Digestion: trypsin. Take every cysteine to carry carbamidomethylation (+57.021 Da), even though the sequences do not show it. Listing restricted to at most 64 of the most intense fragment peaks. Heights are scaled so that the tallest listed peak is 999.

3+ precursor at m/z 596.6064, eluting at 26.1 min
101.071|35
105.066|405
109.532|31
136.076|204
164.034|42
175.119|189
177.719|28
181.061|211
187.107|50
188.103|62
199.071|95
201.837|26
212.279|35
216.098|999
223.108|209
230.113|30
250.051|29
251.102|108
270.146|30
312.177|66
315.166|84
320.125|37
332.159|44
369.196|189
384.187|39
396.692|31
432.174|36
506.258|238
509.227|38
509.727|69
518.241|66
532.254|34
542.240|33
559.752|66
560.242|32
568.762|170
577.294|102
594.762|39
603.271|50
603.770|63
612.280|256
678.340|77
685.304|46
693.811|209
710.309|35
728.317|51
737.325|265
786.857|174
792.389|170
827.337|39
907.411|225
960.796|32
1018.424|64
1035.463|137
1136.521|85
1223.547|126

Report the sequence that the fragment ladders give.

Converting the precursor at m/z 596.6064 (3+) to neutral mass gives 1786.797 Da.

y ladder from the C-terminus, baseline water + proton = 19.018:
y1 175.119: +156.101 = R
y2 312.177: +137.058 = H
y3 369.196: +57.019 = G
y4 506.258: +137.062 = H
y5 577.294: +71.036 = A
y6 678.340: +101.046 = T
y7 792.389: +114.049 = N
y8 907.411: +115.022 = D
y9 1035.463: +128.052 = Q
y10 1136.521: +101.058 = T
y11 1223.547: +87.026 = S
Gap from the last y ion to MH+: 564.26 = an unresolved gap

b series (read from the N-terminus; start 1.007, a proton):
b2 216.098: +215.091 = a gap that could be N + T, or Q + S
b3 315.166: +99.068 = V

Joining the ladders at b 315.166 and y 1223.547: 250.10 = a gap that could be S + Y

These steps get as far as (215.091 Da)V(250.10 Da)STQDNTAHGHR, leaving the gaps open.

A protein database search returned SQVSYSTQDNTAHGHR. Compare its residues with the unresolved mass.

215.091 = SQ (calculated 215.091)
250.10 = SY (calculated 250.095)
Its calculated mass is 1786.798 Da, and the precursor gives 1786.797.

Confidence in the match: almost certain, 99%
Interpreted peaks:
- immonium Q, 101.07
- immonium Y, 136.08
- y1, 175.12
- internal VS, 187.11
- a2, 188.10
- b2-NH3, 199.07
- b2, 216.10
- internal SY-CO, 223.11
- internal TQ, 230.11
- internal SY, 251.10
- y2, 312.18
- b3, 315.17
- y3, 369.20
- b4-H2O, 384.19
- y7²⁺, 396.69
- internal STQD, 432.17
- y4, 506.26
- y9-H2O²⁺, 509.23
- y9-NH3²⁺, 509.73
- y9²⁺, 518.24
- y10-H2O²⁺, 559.75
- y10²⁺, 568.76
- y5, 577.29
- y11-H2O²⁺, 603.27
- y11-NH3²⁺, 603.77
- y11²⁺, 612.28
- y6, 678.34
- y12-NH3²⁺, 685.30
- y12²⁺, 693.81
- b13²⁺, 710.31
- y13-H2O²⁺, 728.32
- y13²⁺, 737.33
- y14²⁺, 786.86
- y7, 792.39
- y8, 907.41
- y9, 1035.46
- y10, 1136.52
- y11, 1223.55